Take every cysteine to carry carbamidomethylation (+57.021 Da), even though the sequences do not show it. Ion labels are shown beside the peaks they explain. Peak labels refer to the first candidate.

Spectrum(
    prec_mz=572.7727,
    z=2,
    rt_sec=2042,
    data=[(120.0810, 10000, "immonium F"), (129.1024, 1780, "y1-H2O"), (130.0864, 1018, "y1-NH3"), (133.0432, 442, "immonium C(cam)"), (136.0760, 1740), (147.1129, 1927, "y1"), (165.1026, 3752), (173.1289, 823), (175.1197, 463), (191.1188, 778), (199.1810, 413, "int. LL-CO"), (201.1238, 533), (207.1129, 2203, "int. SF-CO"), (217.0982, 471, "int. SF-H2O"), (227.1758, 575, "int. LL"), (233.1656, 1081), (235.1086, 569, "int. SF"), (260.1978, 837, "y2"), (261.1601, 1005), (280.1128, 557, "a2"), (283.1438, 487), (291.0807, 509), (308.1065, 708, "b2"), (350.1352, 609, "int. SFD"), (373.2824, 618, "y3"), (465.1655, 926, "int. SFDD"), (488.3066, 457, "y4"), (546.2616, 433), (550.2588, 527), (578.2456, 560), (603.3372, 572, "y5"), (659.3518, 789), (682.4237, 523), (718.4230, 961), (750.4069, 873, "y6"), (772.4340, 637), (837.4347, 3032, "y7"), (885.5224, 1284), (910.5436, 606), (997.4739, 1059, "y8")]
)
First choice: FCSFDDLLK
P(correct): 99%
Error: +3.3 ppm
Share of listed intensity explained: 63%
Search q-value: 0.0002
Measured neutral mass: 1143.531 Da
Order not fixed by the main ion series: none

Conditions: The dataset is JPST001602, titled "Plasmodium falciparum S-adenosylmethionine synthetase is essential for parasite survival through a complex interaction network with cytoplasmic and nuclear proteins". Recorded for this sample: organism: Plasmodium falciparum; strain: NF54; extract: streptavidin pull-down of biotinylated proteins; method: nanoLC-MS/MS Orbitrap Exploris 480 DDA positive mode. Cleaved with trypsin. The fragmentation method was HCD.